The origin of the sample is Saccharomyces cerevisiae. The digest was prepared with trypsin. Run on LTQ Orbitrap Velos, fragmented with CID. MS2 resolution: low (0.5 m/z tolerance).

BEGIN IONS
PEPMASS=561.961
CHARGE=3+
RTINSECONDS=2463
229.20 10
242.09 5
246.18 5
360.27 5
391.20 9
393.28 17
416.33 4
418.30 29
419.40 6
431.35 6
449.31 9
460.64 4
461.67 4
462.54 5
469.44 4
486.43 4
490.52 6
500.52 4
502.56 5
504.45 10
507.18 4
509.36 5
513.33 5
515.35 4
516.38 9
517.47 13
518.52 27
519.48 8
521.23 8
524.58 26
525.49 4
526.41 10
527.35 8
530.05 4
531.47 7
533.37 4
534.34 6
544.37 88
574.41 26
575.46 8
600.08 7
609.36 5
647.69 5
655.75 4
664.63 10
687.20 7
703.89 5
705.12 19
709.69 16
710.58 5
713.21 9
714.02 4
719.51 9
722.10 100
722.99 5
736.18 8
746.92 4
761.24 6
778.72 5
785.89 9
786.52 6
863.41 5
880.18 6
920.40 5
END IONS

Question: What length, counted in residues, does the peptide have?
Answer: The peptide has 14 residues.

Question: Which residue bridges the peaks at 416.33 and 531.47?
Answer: The interval measures 115.14 and matches aspartate (D), residue mass 115.03.

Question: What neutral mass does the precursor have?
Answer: The expression (m/z − 1.00728) × 3 evaluates to 1682.861 Da.

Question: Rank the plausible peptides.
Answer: IKDEFQGFSTDKIR
Confidence in the match: secure, 99%

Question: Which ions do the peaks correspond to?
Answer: 416.33: y3, 531.47: y4, 719.51: y6, 526.41: y9^2, 664.63: y11^2, 722.10: y12^2, 785.89: y13^2, 524.58: y13^3, 242.09: b2, 761.24: b6, 513.33: y4-H2O

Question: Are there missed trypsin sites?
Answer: 2 missed: after K2 and K12.

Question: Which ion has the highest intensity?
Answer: The peak at m/z 722.10 is y12^2: the last 12 residues (DEFQGFSTDKIR), charge 2+.

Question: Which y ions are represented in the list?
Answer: y3, y4, y6, y9, y11, y12 and y13.